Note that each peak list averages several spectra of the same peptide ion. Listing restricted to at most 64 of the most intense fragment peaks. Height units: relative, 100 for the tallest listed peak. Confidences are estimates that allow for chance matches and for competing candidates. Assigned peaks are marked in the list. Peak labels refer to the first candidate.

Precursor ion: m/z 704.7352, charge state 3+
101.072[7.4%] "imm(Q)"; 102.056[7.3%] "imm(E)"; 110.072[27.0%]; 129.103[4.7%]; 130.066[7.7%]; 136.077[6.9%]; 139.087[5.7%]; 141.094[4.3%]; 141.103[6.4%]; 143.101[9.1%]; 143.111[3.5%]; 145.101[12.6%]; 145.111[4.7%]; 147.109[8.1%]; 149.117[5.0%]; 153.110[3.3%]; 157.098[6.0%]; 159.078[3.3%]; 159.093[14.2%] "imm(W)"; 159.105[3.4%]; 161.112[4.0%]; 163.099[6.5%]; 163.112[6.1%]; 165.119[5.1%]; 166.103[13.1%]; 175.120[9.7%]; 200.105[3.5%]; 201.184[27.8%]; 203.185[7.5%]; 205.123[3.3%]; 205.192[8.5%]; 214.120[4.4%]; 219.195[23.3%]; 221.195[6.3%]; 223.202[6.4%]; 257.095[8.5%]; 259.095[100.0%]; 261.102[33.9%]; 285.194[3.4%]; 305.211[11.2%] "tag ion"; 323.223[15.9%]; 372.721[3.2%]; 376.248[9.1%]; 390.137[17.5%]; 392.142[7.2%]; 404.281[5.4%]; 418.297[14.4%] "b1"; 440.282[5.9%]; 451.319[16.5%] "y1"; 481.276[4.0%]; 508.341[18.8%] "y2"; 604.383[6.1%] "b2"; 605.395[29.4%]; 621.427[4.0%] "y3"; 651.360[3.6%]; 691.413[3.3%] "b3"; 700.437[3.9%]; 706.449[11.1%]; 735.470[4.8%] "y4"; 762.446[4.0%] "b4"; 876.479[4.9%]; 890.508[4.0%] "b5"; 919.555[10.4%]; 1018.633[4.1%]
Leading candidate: [+304.2054]-LWSAQASSEINLGK[+304.2054] - 90%
Elemental formula: C80[13C]14H154N24[15N]2O28; Calculated mass: 2111.1836 Da; Intensity explained: 18%; Protein match: Glycogen phosphorylase (glgP, P0AC86); Species: Escherichia coli; Order not shown by the fragments: A6-I10

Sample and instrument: The sample was obtained from Escherichia coli. Fragmentation was carried out by HCD.